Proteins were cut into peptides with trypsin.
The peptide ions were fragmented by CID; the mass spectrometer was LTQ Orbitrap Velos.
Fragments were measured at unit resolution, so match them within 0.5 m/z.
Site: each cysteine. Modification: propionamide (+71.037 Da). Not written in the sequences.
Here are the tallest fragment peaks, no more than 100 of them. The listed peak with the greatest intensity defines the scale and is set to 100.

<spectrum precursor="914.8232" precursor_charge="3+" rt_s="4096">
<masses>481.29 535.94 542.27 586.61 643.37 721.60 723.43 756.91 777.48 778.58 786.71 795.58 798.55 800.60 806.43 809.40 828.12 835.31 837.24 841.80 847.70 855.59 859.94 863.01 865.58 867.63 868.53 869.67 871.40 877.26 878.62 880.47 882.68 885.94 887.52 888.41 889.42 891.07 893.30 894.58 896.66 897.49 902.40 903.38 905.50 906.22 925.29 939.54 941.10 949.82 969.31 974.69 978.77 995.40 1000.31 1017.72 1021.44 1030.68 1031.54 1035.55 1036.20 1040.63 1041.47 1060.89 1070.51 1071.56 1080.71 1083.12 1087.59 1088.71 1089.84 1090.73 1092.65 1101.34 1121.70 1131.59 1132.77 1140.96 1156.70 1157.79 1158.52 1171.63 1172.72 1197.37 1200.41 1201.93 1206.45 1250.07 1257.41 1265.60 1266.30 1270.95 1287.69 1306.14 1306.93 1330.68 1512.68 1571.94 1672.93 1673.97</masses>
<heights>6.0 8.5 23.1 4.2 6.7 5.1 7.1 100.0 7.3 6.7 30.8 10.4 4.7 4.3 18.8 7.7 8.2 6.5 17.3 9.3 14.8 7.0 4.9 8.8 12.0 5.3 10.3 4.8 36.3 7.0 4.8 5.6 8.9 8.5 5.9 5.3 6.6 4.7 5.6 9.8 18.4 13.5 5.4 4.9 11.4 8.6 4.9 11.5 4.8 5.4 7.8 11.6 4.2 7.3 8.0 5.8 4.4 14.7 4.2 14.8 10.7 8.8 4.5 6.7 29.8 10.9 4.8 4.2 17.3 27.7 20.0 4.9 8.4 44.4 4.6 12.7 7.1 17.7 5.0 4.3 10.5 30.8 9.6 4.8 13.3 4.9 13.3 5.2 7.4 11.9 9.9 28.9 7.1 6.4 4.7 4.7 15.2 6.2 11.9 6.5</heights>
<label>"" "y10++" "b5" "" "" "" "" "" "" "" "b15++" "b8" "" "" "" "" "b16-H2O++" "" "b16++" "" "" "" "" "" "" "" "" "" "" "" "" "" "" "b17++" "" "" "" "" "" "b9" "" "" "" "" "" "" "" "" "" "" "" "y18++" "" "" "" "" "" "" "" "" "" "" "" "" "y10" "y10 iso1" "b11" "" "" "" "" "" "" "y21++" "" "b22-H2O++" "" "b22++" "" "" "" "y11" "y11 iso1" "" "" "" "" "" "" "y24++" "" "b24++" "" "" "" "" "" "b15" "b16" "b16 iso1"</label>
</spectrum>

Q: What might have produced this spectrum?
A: IVTEVPGVVSVTYNITPKPPSTMEAI
Probability correct: 99%

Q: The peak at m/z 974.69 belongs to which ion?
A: m/z 974.69: y18++, the last 18 residues (VSVTYNITPKPPSTMEAI), charge 2+.

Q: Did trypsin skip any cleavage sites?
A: The peptide contains none.

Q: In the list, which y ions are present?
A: y10, y11, y18, y21 and y24.

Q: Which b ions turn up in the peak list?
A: b5, b8, b9, b11, b15, b16, b17, b22 and b24.